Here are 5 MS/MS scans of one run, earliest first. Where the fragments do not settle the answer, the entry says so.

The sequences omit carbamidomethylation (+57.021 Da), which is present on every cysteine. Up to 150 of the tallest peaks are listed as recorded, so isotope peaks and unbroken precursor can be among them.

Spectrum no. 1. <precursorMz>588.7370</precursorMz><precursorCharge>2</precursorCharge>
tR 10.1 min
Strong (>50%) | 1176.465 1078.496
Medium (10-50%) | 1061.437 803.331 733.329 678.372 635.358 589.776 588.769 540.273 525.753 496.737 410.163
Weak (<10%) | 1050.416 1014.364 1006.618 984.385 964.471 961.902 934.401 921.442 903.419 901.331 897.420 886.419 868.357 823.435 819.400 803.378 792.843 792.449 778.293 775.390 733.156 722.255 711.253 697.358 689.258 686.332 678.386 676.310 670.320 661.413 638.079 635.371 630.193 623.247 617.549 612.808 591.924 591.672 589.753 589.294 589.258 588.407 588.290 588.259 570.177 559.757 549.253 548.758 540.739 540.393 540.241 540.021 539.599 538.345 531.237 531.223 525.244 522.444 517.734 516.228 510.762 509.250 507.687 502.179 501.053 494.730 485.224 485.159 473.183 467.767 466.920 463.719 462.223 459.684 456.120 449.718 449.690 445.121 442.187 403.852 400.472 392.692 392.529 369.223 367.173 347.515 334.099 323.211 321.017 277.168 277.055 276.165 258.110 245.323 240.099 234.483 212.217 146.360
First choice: DYPSS(ph)RDTR
How sure: low, 45%
Also possible: DYPS(ph)SRDTR [very low, 30%]
Peak annotations, assuming the first: y2+ at 276.165 | y7++ at 449.690 | y8++ at 531.223 | b7-H3PO4+ at 803.331 | y8+ at 1061.437 | prec+ at 1176.465

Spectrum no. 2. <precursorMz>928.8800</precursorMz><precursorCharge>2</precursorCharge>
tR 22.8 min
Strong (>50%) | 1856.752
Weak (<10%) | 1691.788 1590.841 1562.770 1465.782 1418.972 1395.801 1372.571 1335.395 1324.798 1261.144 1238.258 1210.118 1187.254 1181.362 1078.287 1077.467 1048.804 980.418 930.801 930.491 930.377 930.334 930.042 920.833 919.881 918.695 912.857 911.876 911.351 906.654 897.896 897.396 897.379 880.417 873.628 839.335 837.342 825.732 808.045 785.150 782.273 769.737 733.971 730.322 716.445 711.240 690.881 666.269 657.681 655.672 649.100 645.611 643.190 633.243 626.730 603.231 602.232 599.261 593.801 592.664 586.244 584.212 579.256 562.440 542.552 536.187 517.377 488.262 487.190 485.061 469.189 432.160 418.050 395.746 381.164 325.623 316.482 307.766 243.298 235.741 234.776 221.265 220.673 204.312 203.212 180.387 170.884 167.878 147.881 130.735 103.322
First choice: FQEEMDTVM(ox)KDPY(ph)K
How sure: fairly high, 85%
Elemental formula: C77H118N17O30PS2; Protein's organism: Homo sapiens
Peak annotations: y3+ at 487.190 | y4-H2O+ at 584.212 | y4+ at 602.232 | y4+ isotope at 603.231 | y5+ at 730.322 | prec-H2O++ at 919.881 | b8+ at 980.418 | y8+ at 1077.467 | prec+ at 1856.752

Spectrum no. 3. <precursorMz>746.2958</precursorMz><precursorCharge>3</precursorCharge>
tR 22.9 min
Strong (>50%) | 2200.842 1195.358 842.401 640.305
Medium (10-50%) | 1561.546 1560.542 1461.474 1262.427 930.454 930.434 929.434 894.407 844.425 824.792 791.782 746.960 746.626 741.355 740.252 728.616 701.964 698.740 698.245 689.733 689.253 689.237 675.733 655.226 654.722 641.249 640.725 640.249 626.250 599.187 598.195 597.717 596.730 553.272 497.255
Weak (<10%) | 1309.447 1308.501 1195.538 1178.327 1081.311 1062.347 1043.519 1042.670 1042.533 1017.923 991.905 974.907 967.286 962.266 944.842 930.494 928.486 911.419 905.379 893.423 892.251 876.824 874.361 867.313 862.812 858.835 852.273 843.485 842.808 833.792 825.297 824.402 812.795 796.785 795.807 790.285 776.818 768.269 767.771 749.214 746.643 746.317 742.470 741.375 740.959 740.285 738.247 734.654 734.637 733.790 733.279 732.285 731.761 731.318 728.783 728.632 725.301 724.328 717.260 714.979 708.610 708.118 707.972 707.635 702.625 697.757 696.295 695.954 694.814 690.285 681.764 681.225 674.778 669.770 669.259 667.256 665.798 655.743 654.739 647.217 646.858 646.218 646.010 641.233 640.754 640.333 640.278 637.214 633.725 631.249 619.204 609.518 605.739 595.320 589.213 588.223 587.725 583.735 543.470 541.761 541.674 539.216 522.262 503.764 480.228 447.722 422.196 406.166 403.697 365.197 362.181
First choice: DSTS(ph)QHDDDNISTTSGFSSR
How sure: low, 45%
Also possible: DS(ph)TSQHDDDNISTTSGFSSR [very low, 30%]; DST(ph)SQHDDDNISTTSGFSSR [very low, 15%]
Protein's organism: Homo sapiens
Peak annotations, assuming the first: y7-H2O++ at 362.181 | y5+ at 553.272 | b11-H3PO4++ at 605.739 | y6+ at 640.305 | b11-NH3++ at 646.218 | b11++ at 654.722 | b11++ isotope at 655.226 | b12-H2O++ at 689.237 | b12-H2O++ isotope at 689.733 | b12++ at 698.245 | y7-NH3+ at 724.328 | b13-NH3++ at 740.252 | prec-H2O+++ at 740.285 | y7+ at 741.355 | b14-H2O++ at 790.285 | y8-H2O+ at 824.402 | b15-H2O++ at 833.792 | y8+ at 842.401 | b15++ at 842.808 | b16-NH3++ at 862.812 | y9-H2O+ at 911.419 | y9+ at 929.434 | y9+ isotope at 930.434 | b17++ at 944.842 | b9+ at 1081.311 | b10-NH3+ at 1178.327 | b10+ at 1195.358

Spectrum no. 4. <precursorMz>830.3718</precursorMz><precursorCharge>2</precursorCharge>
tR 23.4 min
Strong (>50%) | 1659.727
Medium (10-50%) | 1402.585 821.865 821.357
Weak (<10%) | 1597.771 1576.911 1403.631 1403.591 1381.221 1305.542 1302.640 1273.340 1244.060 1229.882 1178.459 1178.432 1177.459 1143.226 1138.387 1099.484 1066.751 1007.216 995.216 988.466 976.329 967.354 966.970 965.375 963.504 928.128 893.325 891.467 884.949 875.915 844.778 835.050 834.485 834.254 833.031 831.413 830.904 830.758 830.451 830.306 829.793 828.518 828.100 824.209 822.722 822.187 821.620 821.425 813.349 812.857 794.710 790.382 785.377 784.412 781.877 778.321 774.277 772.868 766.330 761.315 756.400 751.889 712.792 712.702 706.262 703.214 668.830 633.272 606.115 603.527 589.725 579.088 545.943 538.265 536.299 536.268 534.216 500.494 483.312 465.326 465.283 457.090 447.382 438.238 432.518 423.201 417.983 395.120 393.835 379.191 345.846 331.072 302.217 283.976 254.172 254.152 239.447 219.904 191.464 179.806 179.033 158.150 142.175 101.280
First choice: EKPKPDAY(ph)DMMVR
How sure: fairly high, 90%
Elemental formula: C68H111N18O24PS2; Protein's organism: Homo sapiens
Peak annotations: b4-H2O+ at 465.283 | y4+ at 536.268 | y5-H2O+ at 633.272 | prec-H2O++ at 821.357 | prec-NH3++ at 821.865 | y7+ at 965.375 | y9+ at 1177.459 | y9+ isotope at 1178.459 | y10+ at 1305.542 | y11+ at 1402.585 | y11+ isotope at 1403.591 | prec+ at 1659.727

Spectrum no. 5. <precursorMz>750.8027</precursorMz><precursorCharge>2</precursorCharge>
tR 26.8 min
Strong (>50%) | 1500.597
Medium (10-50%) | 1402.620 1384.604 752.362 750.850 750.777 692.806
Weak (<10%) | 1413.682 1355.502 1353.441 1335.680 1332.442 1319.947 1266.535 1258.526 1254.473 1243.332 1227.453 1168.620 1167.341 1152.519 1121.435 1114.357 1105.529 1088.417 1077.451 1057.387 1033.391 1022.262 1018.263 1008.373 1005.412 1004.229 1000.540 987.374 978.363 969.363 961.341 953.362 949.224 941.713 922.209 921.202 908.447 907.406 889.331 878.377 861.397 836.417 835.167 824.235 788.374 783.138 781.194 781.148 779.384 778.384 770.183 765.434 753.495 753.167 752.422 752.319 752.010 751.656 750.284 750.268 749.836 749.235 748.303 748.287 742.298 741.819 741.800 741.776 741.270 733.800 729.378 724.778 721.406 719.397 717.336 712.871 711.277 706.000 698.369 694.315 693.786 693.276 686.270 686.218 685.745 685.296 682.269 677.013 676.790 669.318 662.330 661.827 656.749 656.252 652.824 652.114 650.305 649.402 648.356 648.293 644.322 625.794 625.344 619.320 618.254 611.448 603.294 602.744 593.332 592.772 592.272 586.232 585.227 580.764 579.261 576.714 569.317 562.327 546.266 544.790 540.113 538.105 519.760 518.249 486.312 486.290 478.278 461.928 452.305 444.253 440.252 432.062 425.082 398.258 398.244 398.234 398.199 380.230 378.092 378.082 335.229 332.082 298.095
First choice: HCGLS(ph)LSST(ph)PPGK
How sure: very low, 30%
Also possible: HCGLS(ph)LSS(ph)TPPGK [very low, 30%]; HCGLS(ph)LS(ph)STPPGK [very low, 20%]
Protein's organism: Homo sapiens
Peak annotations, assuming the first: b2+ at 298.095 | y4-H2O+ at 380.230 | y4+ at 398.244 | y5+ at 579.261 | b6-H3PO4+ at 650.305 | y12++ at 682.269 | prec-H2O++ at 741.800 | prec-NH3++ at 742.298 | b6+ at 748.287 | y9+ at 1033.391 | y11-H3PO4+ at 1105.529 | prec+ at 1500.597

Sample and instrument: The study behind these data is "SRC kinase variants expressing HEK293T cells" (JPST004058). The sample under study is from Homo sapiens. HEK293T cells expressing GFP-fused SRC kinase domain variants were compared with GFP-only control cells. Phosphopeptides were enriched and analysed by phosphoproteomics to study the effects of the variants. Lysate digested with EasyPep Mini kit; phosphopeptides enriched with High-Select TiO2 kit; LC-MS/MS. The sample: strain: HEK293T; material: cell lysate; extract: TiO2 phosphopeptide enrichment. The protease here was trypsin.